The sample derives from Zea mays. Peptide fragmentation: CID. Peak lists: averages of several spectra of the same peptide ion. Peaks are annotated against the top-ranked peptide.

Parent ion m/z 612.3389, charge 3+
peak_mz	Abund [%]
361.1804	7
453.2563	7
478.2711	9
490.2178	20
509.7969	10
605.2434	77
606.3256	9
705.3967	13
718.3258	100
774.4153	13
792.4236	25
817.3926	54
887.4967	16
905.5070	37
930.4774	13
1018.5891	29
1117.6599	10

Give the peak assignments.
y3 +ADR at 361.1804; y4 +E at 490.2178; y5 +D at 605.2434; y6 +L at 718.3258; y7 +V at 817.3926; y8 +L at 930.4774; b4 at 478.2711; b5 +Q at 606.3256; b6 +V at 705.3967; b7 +S at 792.4236; b8 +L at 905.5070; b8 2+ at 453.2563; b9 +L at 1018.5891; b9 2+ at 509.7969; b10 +V at 1117.6599; b7-H2O at 774.4153; b8-H2O at 887.4967

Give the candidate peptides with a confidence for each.
INLHQVSLLVLDEADR
Est. probability: 0.99

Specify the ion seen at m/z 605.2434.
mz=605.2434; ion=y5; description=the last 5 residues (DEADR), charge 1+

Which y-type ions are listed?
y3, y4, y5, y6, y7 and y8.

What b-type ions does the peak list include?
b4, b5, b6, b7, b8, b9 and b10.